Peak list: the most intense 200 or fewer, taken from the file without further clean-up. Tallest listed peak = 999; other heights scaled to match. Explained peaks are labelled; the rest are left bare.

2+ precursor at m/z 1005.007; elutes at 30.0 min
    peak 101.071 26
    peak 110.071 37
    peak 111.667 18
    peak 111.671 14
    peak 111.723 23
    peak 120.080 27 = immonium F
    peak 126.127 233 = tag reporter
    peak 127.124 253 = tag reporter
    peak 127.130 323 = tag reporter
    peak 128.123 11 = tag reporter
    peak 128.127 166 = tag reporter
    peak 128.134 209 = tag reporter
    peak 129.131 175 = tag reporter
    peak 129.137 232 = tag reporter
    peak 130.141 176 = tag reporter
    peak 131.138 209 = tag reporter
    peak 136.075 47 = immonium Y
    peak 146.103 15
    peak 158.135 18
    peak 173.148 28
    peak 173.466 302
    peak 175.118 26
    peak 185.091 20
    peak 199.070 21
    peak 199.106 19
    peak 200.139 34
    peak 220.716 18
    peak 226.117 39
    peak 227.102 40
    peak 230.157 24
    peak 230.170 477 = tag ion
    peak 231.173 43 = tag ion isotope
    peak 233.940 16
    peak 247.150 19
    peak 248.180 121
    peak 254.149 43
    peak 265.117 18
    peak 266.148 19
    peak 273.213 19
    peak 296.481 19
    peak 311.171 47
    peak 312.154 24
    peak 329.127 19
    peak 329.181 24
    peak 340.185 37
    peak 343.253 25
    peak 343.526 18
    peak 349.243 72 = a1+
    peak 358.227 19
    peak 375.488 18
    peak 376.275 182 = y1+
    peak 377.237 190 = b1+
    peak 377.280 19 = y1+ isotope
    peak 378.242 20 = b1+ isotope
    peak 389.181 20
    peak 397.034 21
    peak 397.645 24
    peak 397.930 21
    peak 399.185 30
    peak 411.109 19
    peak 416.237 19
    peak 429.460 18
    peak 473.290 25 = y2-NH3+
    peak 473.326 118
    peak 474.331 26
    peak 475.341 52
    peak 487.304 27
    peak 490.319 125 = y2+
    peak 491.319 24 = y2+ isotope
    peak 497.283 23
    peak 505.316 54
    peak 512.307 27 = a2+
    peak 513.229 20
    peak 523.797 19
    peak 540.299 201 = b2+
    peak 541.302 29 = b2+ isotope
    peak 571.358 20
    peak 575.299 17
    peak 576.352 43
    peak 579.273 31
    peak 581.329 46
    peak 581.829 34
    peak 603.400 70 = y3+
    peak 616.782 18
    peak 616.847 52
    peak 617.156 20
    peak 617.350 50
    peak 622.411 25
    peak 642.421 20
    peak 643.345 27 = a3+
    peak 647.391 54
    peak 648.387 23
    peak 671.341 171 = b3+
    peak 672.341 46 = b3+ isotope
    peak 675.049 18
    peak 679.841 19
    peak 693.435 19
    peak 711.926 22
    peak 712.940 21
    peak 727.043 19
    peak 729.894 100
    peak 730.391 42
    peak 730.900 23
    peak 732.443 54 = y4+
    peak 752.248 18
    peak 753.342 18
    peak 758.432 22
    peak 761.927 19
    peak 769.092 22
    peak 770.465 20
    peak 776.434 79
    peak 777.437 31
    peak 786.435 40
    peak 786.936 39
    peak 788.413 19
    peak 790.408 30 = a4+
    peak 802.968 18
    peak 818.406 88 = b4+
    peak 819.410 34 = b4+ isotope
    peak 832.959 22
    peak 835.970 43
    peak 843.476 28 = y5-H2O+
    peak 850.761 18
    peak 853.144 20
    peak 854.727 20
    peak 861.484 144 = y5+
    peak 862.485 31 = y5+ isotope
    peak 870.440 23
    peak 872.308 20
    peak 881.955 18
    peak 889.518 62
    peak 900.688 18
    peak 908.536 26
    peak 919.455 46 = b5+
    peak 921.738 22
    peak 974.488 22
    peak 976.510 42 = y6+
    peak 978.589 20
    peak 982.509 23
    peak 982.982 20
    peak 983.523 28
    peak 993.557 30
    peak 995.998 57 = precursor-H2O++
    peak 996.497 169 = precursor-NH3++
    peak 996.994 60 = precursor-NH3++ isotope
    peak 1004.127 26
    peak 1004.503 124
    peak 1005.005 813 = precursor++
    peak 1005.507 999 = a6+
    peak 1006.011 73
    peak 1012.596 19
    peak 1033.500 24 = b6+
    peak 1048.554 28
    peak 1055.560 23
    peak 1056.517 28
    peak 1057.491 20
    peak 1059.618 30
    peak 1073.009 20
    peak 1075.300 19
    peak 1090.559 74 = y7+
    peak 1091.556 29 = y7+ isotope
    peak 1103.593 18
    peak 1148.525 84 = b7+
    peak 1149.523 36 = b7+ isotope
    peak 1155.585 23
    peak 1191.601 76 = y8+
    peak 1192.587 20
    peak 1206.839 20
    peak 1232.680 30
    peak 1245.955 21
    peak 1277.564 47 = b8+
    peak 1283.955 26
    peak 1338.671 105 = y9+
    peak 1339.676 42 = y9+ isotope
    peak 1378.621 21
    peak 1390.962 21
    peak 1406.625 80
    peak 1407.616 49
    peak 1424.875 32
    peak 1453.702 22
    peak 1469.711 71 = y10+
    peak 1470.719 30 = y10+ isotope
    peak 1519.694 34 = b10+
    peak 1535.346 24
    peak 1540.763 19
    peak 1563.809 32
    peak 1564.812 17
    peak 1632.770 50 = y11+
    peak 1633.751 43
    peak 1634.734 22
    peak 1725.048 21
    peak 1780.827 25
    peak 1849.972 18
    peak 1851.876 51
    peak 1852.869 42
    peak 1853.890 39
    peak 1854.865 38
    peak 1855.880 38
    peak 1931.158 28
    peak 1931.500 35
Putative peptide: (tmt)-FYMFTNDEEINK(tmt)
Match probability: 99%
Elemental formula: C86[13C]8H139N17[15N]2O27S; Theoretical neutral mass: 2008.0018 Da; Matched intensity: 61%; Bond coverage: 11 of 11; Order not fixed by the main ion series: none

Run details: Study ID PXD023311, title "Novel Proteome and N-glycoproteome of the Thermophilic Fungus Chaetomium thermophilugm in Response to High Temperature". The sample was sourced from Thermochaetoides thermophila. The sample: strain: CGMCC 3.17990; material: mycelium; medium: CCM medium; time: 3 days growth; temperature: 30, 50 and 55 °C mixed in one TMT set; fraction: 17. Proteins were proteolysed with trypsin. MS2 spectra: HCD, acquired on Q Exactive Plus.